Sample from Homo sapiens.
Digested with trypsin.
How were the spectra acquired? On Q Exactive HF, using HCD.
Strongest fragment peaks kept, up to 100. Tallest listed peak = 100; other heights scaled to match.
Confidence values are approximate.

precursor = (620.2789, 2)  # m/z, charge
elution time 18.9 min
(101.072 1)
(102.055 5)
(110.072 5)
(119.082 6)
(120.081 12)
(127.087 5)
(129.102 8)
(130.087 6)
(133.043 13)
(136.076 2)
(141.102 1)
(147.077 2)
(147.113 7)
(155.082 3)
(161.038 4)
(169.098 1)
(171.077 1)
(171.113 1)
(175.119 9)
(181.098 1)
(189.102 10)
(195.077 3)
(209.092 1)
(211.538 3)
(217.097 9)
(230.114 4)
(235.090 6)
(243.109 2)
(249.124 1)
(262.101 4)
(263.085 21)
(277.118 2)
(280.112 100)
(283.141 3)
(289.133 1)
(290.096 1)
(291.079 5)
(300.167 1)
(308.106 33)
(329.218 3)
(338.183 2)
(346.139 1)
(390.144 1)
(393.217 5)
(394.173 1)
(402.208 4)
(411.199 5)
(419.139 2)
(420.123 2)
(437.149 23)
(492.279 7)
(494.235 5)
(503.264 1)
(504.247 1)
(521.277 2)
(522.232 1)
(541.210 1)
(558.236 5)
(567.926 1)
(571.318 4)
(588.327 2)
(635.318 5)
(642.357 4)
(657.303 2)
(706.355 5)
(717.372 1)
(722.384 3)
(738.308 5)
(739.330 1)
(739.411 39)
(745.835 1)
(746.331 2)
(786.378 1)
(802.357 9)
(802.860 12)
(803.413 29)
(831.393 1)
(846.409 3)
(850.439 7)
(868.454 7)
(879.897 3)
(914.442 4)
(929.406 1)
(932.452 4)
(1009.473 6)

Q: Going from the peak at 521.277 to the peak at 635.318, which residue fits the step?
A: Gap 114.041: asparagine (N), residue mass 114.043.

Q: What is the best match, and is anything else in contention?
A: C(cam)FEPANQM(ox)VK (confidence 99%)

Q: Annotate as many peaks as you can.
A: 147.11 is y1+, 393.22 is y3+, 521.28 is y4+, 635.32 is y5+, 706.36 is y6+, 803.41 is y7+, 402.21 is y7++, 932.45 is y8+, 308.11 is b2+, 437.15 is b3+, 129.10 is y1-H2O+, 130.09 is y1-NH3+, 329.22 is y3-CH4SO+, 503.26 is y4-H2O+, 504.25 is y4-NH3+, 571.32 is y5-CH4SO+, 642.36 is y6-CH4SO+, 739.41 is y7-CH4SO+, 786.38 is y7-NH3+, 868.45 is y8-CH4SO+, 914.44 is y8-H2O+, 290.10 is b2-H2O+, 419.14 is b3-H2O+, 133.04 is a1+, 280.11 is a2+, 141.10 is int. PA-CO, 169.10 is int. PA, 243.11 is int. NQ, 249.12 is int. FE-CO, 277.12 is int. FE, 283.14 is int. PAN, 390.14 is int. NQM(ox), 411.20 is int. PANQ, 558.24 is int. PANQM(ox), 657.30 is int. PANQM(ox)V, 101.07 is imm(Q), 102.06 is imm(E), 120.08 is imm(F)